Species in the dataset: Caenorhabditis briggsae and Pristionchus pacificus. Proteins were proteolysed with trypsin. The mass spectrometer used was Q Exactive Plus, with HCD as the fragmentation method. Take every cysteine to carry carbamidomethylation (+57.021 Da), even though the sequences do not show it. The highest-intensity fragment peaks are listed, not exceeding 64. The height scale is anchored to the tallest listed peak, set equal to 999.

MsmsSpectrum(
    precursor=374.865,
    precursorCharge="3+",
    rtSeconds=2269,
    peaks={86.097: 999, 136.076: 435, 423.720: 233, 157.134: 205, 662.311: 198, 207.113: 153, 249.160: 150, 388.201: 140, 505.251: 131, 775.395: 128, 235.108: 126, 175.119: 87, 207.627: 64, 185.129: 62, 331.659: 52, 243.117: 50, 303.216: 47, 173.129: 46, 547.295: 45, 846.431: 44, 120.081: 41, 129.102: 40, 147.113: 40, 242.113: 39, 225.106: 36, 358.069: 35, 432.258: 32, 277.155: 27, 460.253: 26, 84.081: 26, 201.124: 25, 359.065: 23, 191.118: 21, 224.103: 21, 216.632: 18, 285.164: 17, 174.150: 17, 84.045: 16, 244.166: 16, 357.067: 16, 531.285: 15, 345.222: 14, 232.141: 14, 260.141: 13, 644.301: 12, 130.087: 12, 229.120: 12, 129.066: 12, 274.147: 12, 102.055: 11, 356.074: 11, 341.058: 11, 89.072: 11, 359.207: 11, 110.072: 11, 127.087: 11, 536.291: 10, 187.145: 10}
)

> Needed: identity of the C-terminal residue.
The residue is arginine (R).

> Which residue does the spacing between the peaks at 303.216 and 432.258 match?
Delta = 129.042; match: glutamate (E) (residue mass 129.043).

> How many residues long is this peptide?
It contains 9 residues.

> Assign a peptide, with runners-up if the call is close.
#1 IYALDDEKR | 99%

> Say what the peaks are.
175.119 = y1, 303.216 = y2, 432.258 = y3, 216.632 = y3++, 274.147 = y4++, 662.311 = y5, 331.659 = y5++, 775.395 = y6, 388.201 = y6++, 846.431 = y7, 423.720 = y7++, 505.251 = y8++, 277.155 = b2, 207.627 = y3-H2O++, 644.301 = y5-H2O, 249.160 = a2, 157.134 = AL-CO internal, 185.129 = AL internal, 201.124 = LD-CO internal, 207.113 = YA-CO internal, 229.120 = LD internal, 235.108 = YA internal, 84.045 = imm(E-H2O), 84.081 = imm(K-NH3), 86.097 = imm(L/I), 102.055 = imm(E), 136.076 = imm(Y)